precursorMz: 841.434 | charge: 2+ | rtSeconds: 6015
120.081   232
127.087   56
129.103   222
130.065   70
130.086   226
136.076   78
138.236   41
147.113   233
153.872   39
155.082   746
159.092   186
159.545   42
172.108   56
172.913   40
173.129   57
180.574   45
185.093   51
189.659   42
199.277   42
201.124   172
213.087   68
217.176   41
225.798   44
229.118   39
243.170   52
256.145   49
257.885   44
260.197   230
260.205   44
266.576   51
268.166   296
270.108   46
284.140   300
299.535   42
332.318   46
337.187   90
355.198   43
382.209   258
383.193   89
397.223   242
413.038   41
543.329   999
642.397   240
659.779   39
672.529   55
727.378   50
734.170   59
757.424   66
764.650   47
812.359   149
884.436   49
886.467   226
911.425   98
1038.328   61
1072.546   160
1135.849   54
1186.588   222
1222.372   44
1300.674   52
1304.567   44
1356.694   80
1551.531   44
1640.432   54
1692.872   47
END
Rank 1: IDPGLNWEDVPWLK
Certainty: 99%
Lower-ranked matches: nothing close
PTMs: none; Chemical formula: C80H116N18O22; Theoretical neutral mass: 1680.8512 Da; Matched intensity: 73%; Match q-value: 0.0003; Precursor neutral mass: 1680.853 Da; Peptide ends: one end was not made by the enzyme
Matched peaks: y4 543.329; int PG 155.082; int PW 284.140; int PGL 268.166; int PGLN 382.209; int PWL 397.223; y5 642.397; y1 147.113; y2 260.197; y1-17 130.086; y7 886.467; y9 1186.588; y1-18 129.103; W immonium 159.092; a2 201.124; y8 1072.546; b4 383.193; y11 1356.694; int DP 213.087; y6 757.424; int PG-28 127.087; y2-17 243.170; int DP-28 185.093; y12(2+) 727.378; int PW-28 256.145; int DPG 270.108; a4 355.198; b2 229.118

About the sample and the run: Proteins were digested with trypsin. The spectra were recorded on Q Exactive.